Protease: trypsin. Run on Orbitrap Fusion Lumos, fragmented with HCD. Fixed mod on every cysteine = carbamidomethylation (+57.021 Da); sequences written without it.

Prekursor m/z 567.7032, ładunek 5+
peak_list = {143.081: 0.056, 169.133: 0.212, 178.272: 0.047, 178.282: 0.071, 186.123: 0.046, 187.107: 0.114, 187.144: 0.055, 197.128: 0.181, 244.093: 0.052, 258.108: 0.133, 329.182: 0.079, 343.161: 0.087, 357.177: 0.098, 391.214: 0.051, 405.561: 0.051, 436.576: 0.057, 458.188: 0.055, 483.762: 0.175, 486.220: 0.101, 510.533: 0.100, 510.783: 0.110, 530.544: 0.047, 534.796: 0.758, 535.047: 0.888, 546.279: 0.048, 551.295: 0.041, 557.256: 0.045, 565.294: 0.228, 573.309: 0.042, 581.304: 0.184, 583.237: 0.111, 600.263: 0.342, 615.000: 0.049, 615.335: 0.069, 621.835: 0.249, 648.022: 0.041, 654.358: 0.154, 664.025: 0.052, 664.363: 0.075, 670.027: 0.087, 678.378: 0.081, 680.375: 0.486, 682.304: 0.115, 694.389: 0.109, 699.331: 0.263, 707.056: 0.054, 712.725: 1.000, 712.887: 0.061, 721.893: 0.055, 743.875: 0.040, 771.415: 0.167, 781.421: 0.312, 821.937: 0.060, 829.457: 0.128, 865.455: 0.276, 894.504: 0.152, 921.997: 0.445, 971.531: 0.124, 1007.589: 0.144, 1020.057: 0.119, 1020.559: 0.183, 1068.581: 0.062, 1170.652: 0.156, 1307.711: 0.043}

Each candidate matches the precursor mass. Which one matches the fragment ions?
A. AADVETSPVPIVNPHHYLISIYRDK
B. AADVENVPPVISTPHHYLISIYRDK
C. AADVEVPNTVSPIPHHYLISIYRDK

B fits best.

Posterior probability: 99%
Peaks accounted for: {"b2": 143.081, "internal-VP-28": 169.133, "internal-VP": 197.128, "internal-EN": 244.093, "b3": 258.108, "a4": 329.182, "internal-VEN": 343.161, "b4": 357.177, "y6^2": 391.214, "y10^3": 436.576, "internal-DVEN": 458.188, "b5": 486.220, "y4": 581.304, "b6-17": 583.237, "b6": 600.263, "y15^3": 615.000, "y15^3 M+1": 615.335, "y16^3": 648.022, "y10^2": 654.358, "y17^3": 680.375, "b7-17": 682.304, "y5": 694.389, "b7": 699.331, "y18^3": 712.725, "y12^2": 771.415, "y6": 781.421, "y13^2": 821.937, "y14^2": 865.455, "y7": 894.504, "y15^2": 921.997, "y16^2": 971.531, "y8": 1007.589, "y17^2": 1020.057, "y17^2 M+1": 1020.559, "y18^2": 1068.581, "y9": 1170.652, "y10": 1307.711}